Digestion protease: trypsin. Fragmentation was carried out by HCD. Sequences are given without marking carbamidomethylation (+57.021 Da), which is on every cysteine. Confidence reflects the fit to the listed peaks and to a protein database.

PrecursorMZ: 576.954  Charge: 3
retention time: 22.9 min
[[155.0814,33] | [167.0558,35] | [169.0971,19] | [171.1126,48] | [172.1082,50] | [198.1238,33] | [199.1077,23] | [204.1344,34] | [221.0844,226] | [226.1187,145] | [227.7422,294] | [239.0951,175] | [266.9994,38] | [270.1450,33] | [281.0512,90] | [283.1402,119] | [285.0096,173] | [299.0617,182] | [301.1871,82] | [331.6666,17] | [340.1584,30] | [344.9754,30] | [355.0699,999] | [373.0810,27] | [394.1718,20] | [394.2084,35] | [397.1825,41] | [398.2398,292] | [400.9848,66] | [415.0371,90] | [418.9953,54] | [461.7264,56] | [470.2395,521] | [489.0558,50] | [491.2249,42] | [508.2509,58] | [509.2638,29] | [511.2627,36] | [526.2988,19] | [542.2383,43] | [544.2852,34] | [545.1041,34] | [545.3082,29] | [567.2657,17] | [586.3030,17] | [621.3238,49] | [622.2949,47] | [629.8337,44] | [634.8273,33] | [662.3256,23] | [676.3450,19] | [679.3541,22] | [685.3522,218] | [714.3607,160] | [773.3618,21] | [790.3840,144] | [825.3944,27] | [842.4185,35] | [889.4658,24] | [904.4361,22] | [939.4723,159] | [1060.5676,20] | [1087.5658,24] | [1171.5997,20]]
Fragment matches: y(2) (204.1344), y(3) (301.1871), y(4) (398.2398), y(5) (526.2988), y(7) (714.3607), y(8) (842.4185), y(9) (939.4723), y(9)^2 (470.2395), b(2) (169.0971), b(4) (394.2084), b(6) (508.2509), b(8) (662.3256), b(9) (790.3840), y(8)-17 (825.3944), y(9)-17^2 (461.7264), b(6)-17 (491.2249), b(9)-17 (773.3618), int PQG (283.1402), int PQGMQ (542.2383)
Possible identities:
1. PAPQGGPGQPQGMQPPGK (prob. 0.99)
Molecular formula: C74H117N23O23S
Cleavages seen: 11 of 17